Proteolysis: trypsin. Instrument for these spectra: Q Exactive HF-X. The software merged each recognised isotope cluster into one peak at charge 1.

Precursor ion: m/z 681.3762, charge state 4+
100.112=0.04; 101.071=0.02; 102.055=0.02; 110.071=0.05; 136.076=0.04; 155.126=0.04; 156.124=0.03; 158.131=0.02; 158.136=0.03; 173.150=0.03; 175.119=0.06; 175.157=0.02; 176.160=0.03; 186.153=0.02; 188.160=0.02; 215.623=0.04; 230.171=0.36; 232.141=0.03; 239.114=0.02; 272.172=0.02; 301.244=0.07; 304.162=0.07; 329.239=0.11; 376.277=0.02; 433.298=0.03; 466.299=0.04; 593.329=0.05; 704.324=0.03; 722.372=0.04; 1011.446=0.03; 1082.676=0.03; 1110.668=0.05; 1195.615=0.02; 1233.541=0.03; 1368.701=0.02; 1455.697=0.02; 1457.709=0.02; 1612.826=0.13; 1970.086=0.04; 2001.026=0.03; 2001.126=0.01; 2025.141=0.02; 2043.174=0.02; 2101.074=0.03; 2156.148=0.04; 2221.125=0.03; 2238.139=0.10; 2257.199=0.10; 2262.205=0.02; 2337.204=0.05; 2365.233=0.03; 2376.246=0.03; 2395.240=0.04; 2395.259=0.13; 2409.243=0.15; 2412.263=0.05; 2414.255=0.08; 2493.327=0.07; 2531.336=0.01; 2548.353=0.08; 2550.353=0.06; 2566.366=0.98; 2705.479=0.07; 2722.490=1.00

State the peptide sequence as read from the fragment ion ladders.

Converting the precursor at m/z 681.3762 (4+) to neutral mass gives 2721.476 Da.

Stepping through the y ions from the C-terminus, beginning from water plus a proton (19.018):
y1 376.277: +357.259 = K(+229.16)
y2 433.298: +57.021 = G
y3 593.329: +160.031 = C(+57.02)
y4 722.372: +129.043 = E
y6 1011.446: +289.074 = a gap (could be C(+57.02) + E, in either order)
y7 1368.701: +357.255 = K(+229.16)
y9 1612.826: +244.125 = a gap (could be F + P, or L/I + M, in either order)
y10 1970.086: +357.260 = K(+229.16)
y(n) 2156.148: +186.062 = a gap (could be W, or A + D, or E + G, in either order)
y(n) 2257.199: +101.051 = T
From: last y ion; to: whole peptide (MH+); difference: 465.28 = a gap (could be H + V, after taking off the terminal +229.16, in either order)

Reading from the N-terminal end, the b series starts at a proton (1.007):
b1 329.239: +328.232 = V with the terminal +229.16
b2 466.299: +137.060 = H
b(n) 1110.668: +644.369 = an unread stretch
b(n) 2001.126: +890.458 = an unread stretch

That gives (tmt)-VHT{186.062}K(tmt){244.125}K(tmt){289.074}EC(cam)GK(tmt); these steps do not settle the rest.

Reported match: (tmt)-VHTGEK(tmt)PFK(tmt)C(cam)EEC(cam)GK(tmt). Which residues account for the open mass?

Gap 186.062 -> GE (186.064)
Gap 244.125 -> PF (244.121)
Gap 289.074 -> C(cam)E (289.073)
Peptide mass: 2721.475 Da (calculated).

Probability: 99%
Fragment annotation: E immonium at 102.055, H immonium at 110.071, tag ion at 230.171, a1 at 301.244, b1 at 329.239, y1 at 376.277, y2 at 433.298, b2 at 466.299, y3 at 593.329, y4 at 722.372, y6 at 1011.446, a6 at 1082.676, b6 at 1110.668, y7 at 1368.701, y9 at 1612.826, y10 at 1970.086, b11 at 2001.126, y12 at 2156.148, y13 at 2257.199, y14-H2O at 2376.246, precursor at 2722.490